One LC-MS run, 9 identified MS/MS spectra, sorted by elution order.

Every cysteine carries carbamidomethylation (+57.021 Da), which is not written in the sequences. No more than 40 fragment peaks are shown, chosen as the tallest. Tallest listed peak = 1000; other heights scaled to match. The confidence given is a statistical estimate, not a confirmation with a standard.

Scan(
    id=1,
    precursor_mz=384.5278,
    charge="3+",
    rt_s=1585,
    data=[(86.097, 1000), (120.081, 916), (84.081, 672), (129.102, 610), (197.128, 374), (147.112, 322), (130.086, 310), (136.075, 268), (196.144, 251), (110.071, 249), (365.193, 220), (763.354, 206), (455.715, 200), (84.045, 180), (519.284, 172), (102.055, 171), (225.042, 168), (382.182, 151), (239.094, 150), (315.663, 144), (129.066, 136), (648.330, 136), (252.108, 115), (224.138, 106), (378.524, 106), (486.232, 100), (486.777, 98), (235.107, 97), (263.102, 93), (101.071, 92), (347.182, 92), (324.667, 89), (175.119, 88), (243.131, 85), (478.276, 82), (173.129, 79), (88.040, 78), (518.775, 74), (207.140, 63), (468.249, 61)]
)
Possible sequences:
1. QIFDEERSK [99%]
Chemical formula: C49H78N14O18; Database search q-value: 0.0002; Precursor neutral mass: 1150.562 Da
Explained peaks: imm L/I = 86.097 | imm F = 120.081 | imm K-NH3 = 84.081 | y1-H2O = 129.102 | y1 = 147.112 | y1-NH3 = 130.086 | y6 = 763.354 | y7++ = 455.715 | imm E-H2O = 84.045 | y4 = 519.284 | imm E = 102.055 | y6++ = 382.182 | y5-H2O++ = 315.663 | y5 = 648.330 | b2-H2O = 224.138 | prec-H2O+++ = 378.524 | b4-H2O = 486.232 | FD-CO internal = 235.107 | FD internal = 263.102 | a1 = 101.071 | y5++ = 324.667 | imm D = 88.040

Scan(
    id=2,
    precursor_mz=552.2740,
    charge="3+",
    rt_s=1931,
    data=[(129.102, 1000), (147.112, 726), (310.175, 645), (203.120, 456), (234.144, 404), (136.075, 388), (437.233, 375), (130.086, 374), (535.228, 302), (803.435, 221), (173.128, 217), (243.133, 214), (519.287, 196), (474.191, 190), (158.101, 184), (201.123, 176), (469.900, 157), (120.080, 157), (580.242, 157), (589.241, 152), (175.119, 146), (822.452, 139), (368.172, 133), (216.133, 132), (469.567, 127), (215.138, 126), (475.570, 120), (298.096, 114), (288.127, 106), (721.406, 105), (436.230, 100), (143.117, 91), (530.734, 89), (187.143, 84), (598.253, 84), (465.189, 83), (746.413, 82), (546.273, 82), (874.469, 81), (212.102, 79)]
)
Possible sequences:
1. MVHCAPHTSSSIISK [90%]
Chemical formula: C69H115N21O22S2; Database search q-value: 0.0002; Precursor neutral mass: 1653.800 Da
Explained peaks: y1-H2O = 129.102 | y1 = 147.112 | a2 = 203.120 | y2 = 234.144 | y1-NH3 = 130.086 | b11-H2O++ = 589.241 | y8 = 822.452 | b3 = 368.172 | y2-H2O = 216.133 | y13+++ = 475.570 | y7 = 721.406 | b11++ = 598.253 | prec-H2O+++ = 546.273

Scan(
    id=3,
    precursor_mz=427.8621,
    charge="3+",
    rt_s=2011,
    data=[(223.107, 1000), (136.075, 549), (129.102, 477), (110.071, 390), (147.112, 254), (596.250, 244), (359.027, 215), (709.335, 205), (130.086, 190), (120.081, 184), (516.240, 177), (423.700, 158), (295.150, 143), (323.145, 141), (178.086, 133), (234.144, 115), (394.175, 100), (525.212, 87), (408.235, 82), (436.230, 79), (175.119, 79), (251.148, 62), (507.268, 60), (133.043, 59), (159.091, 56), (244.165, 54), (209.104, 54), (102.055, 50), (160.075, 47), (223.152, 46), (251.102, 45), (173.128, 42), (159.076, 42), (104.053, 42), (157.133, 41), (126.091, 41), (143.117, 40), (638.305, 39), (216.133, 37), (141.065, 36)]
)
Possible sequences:
1. SYGGAHLAMCSK [99%]
Chemical formula: C53H84N16O17S2; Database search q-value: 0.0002; Precursor neutral mass: 1280.564 Da
Explained peaks: a2 = 223.107 | imm Y = 136.075 | y1-H2O = 129.102 | imm H = 110.071 | y1 = 147.112 | y5 = 596.250 | y6 = 709.335 | y1-NH3 = 130.086 | y10++ = 516.240 | y7++ = 423.700 | GGAH internal = 323.145 | y2 = 234.144 | y3 = 394.175 | y4 = 525.212 | HL internal = 251.148 | imm C(cam) = 133.043 | AH internal = 209.104 | HL-CO internal = 223.152 | b2 = 251.102 | imm M = 104.053 | y2-H2O = 216.133

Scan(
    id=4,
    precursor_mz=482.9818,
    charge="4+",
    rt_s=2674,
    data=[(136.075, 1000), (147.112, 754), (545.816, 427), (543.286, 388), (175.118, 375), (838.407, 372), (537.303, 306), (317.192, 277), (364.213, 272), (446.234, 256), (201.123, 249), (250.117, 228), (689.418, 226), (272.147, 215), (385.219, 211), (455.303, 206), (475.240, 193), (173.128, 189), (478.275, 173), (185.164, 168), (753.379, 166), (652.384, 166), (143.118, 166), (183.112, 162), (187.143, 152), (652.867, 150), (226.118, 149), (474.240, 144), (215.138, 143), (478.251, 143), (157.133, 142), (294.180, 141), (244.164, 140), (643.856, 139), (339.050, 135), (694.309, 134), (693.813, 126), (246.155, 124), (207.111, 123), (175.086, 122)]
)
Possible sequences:
1. YGFHGTSM[Oxidation]RYVAPEAAR [90%]
Chemical formula: C85H125N25O25S; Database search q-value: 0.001; Precursor neutral mass: 1927.898 Da
Explained peaks: imm Y = 136.075 | y5 = 543.286 | y1 = 175.118 | y3 = 317.192 | y4 = 446.234 | y5++ = 272.147 | b12++ iso1 = 694.309 | b12++ = 693.813 | y2 = 246.155

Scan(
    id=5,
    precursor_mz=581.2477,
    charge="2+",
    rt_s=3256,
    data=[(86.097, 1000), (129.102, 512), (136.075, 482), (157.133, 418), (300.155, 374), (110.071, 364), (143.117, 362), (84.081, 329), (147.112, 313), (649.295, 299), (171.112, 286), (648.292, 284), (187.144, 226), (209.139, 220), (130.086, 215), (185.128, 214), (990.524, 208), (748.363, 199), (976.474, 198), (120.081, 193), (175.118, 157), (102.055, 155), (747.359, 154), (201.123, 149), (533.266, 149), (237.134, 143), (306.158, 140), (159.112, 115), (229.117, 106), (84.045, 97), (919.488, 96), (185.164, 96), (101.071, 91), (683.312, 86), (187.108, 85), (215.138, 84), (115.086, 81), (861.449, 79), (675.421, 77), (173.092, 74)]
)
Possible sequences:
1. EADYYVDMR [90%]
Chemical formula: C50H72N12O18S; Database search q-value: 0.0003; Precursor neutral mass: 1160.481 Da
Explained peaks: imm Y = 136.075 | y1 = 175.118 | a1 = 102.055 | y2 = 306.158 | imm E-H2O = 84.045 | y5 = 683.312 | a2 = 173.092

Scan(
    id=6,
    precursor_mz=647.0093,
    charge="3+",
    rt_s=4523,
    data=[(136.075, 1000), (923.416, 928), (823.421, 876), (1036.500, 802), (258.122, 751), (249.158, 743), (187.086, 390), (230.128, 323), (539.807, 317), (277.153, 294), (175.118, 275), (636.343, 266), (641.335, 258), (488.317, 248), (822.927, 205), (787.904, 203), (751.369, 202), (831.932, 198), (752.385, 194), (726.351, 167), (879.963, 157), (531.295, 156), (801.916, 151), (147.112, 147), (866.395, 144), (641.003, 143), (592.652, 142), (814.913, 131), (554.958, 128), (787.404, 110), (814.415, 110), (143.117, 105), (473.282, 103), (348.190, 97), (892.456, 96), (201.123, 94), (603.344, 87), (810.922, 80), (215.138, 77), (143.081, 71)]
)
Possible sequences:
1. YLAANNVDRYRDLISR [90%]
Chemical formula: C84H135N27O26; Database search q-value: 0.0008; Precursor neutral mass: 1938.006 Da
Explained peaks: imm Y = 136.075 | y14-NH3++ = 823.421 | a2 = 249.158 | y8++ = 539.807 | b2 = 277.153 | y1 = 175.118 | prec-NH3+++ = 641.335 | y4 = 488.317 | y14-H2O++ = 822.927 | y13-NH3++ = 787.904 | y14++ = 831.932 | y12-NH3++ = 752.385 | b12++ = 726.351 | y15-NH3++ = 879.963 | y8-NH3++ = 531.295 | prec-H2O+++ = 641.003 | y15+++ = 592.652 | y14+++ = 554.958 | y13-H2O++ = 787.404 | b3 = 348.190 | IS internal = 201.123 | y5 = 603.344 | AA internal = 143.081
Looks chimeric with: AWLGDDYAQVR, charge 2, m/z 647.31; its peaks: b2 = 258.122 | y4 = 473.282 | y5 = 636.343 | y6 = 751.369 | y7 = 866.395 | y8 = 923.416 | y9 = 1036.500

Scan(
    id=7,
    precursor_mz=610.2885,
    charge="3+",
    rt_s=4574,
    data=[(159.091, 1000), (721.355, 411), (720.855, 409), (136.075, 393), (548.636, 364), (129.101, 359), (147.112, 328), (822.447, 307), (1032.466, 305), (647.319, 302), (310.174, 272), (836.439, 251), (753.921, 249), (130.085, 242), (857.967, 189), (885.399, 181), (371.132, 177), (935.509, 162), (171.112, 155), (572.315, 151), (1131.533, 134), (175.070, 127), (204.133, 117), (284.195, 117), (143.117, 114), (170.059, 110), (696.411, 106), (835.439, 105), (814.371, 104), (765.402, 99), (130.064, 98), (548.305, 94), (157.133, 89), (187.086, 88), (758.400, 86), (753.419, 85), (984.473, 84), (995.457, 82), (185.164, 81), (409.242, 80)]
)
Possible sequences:
1. DSWFAARPSGTEDVYK [90%]
Chemical formula: C82H117N21O27; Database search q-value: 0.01; Precursor neutral mass: 1827.844 Da
Explained peaks: imm W = 159.091 | y13++ iso1 = 721.355 | y13++ = 720.855 | imm Y = 136.075 | y1-H2O = 129.101 | y1 = 147.112 | y12++ = 647.319 | y2 = 310.174 | y1-NH3 = 130.085 | b3-H2O = 371.132 | a2 = 175.070 | y9 = 995.457 | y3 = 409.242

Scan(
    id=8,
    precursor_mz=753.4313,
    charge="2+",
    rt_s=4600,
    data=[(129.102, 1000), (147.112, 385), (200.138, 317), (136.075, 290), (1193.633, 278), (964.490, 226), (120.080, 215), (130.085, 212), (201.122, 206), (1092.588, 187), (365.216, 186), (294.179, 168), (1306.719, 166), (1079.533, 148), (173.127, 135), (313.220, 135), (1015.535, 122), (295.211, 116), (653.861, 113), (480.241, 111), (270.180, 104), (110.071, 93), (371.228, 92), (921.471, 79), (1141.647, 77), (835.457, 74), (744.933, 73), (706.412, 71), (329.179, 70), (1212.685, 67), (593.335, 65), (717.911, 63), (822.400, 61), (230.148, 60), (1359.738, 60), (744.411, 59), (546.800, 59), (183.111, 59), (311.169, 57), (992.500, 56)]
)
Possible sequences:
1. AKLTKEELLDAFK [99%]
Chemical formula: C69H116N16O21; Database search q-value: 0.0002; Precursor neutral mass: 1504.848 Da
Explained peaks: y1-H2O = 129.102 | y1 = 147.112 | b2 = 200.138 | y10 = 1193.633 | y8 = 964.490 | imm F = 120.080 | y1-NH3 = 130.085 | y9 = 1092.588 | y3 = 365.216 | y2 = 294.179 | y11 = 1306.719 | b3 = 313.220 | b3-H2O = 295.211 | y11++ = 653.861 | y4 = 480.241 | b10 = 1141.647 | y7 = 835.457 | y6 = 706.412 | b11 = 1212.685 | y5 = 593.335 | y12++ = 717.911 | TK internal = 230.148 | b12 = 1359.738 | prec-H2O++ = 744.411 | y9++ = 546.800 | b2-NH3 = 183.111

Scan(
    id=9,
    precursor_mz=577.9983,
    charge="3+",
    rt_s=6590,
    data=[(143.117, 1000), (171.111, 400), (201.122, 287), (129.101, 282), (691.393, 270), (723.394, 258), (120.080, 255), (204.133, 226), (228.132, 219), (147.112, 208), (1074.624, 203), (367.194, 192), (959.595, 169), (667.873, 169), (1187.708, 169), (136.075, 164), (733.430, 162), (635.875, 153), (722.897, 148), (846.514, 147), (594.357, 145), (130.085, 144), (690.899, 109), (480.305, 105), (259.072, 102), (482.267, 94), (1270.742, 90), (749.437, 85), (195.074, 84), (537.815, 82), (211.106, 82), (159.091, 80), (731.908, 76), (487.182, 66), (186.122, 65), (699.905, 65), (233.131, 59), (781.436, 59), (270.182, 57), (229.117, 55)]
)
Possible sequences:
1. GIVQM[Oxidation]LDLLRPIYGK [99%]
Chemical formula: C79H134N20O21S; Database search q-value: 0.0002; Precursor neutral mass: 1730.973 Da
Explained peaks: a2 = 143.117 | b2 = 171.111 | LD-CO internal = 201.122 | y1-H2O = 129.101 | y12-NH3++ = 723.394 | y2 = 204.133 | VQ internal = 228.132 | y1 = 147.112 | y9 = 1074.624 | y3 = 367.194 | y8 = 959.595 | y11++ = 667.873 | y10 = 1187.708 | imm Y = 136.075 | y6 = 733.430 | y11-CH4SO++ = 635.875 | y12-H2O++ = 722.897 | y7 = 846.514 | y10++ = 594.357 | y1-NH3 = 130.085 | y8++ = 480.305 | y11-CH4SO = 1270.742 | y13-CH4SO++ = 749.437 | y9++ = 537.815 | y12++ = 731.908 | y2-H2O = 186.122 | y12-CH4SO++ = 699.905 | y13++ = 781.436 | b3 = 270.182 | LD internal = 229.117

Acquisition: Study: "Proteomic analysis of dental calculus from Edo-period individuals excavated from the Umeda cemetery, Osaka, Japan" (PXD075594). Palaeoproteomic analysis of dental calculus from premodern commoners buried in an urban cemetery, used to identify dietary proteins and assess the accessibility of food items. Calculus from each individual was extracted separately, and EDTA and pellet fractions were analysed by LC-MS/MS alongside bone collagen stable isotope analysis. Sample details: organism: Homo sapiens; material: dental calculus (archaeological). Enzyme used for proteolysis: trypsin. Setup: Q Exactive Plus, HCD.